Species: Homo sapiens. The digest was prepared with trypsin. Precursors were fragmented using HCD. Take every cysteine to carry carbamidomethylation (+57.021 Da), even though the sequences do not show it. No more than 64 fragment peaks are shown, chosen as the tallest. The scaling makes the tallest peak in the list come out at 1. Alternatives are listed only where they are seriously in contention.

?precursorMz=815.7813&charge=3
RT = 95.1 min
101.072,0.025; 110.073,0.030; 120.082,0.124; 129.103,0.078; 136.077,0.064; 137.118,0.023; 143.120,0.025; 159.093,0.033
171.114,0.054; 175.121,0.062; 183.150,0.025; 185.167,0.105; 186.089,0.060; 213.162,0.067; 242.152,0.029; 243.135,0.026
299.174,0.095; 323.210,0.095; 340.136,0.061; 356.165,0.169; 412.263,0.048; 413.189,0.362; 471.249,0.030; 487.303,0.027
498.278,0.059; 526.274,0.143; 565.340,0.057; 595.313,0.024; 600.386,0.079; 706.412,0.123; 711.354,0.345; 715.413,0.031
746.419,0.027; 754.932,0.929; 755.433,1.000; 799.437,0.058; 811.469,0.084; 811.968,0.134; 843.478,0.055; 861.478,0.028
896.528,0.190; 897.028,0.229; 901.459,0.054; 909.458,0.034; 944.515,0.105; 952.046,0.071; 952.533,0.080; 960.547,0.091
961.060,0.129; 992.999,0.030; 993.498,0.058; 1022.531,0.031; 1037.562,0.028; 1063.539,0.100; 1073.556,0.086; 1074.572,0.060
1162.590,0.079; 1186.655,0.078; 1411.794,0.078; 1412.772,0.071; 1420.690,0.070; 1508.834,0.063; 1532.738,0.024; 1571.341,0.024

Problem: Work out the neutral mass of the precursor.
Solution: The expression (m/z − 1.00728) × 3 evaluates to 2444.322 Da.

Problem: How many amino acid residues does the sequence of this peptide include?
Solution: It has 22 residues.

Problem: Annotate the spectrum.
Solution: y13++ isotope (755.433); y13++ (754.932); b4+ (413.189); b7+ (711.354); y16++ isotope (897.028); y16++ (896.528); b3+ (356.165); b5+ (526.274); y14++ isotope (811.968); y12++ (706.412); y8+ (944.515); int(GLQ) (299.174); int(PPK) (323.210); y17++ (960.547); y9+ (1073.556); y14++ (811.469); y5+ (600.386); y10+ (1186.655); y12+ (1411.794); y17-NH3++ (952.046); y13+ (1508.834); y1+ (175.121); int(QG) (186.089); a5+ (498.278); int(PPKIE) (565.340); y7+ (843.478); int(LG) (171.114); y6+ (715.413); int(LQ) (242.152); y13-NH3++ (746.419); y4+ (487.303); int(IE) (243.135); int(LG-CO) (143.120); Q immonium (101.072)

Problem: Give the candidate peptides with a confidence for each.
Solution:
#1 [Gln->pyro-Glu]-QMLGLQGLLPPKIETQDIQALR - 90%

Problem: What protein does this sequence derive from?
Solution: NAD-dependent malic enzyme, mitochondrial (ME2, P23368), residues 46 to 67.

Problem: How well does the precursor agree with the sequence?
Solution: Using the theoretical m/z of 815.7893, one obtains an error of -9.8 ppm.

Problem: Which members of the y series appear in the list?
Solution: y1, y4, y5, y6, y7, y8, y9, y10, y12, y13, y14, y16 and y17.

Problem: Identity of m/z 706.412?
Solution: Identity of m/z 706.412: y12++ - the last 12 residues (PKIETQDIQALR), charge 2+.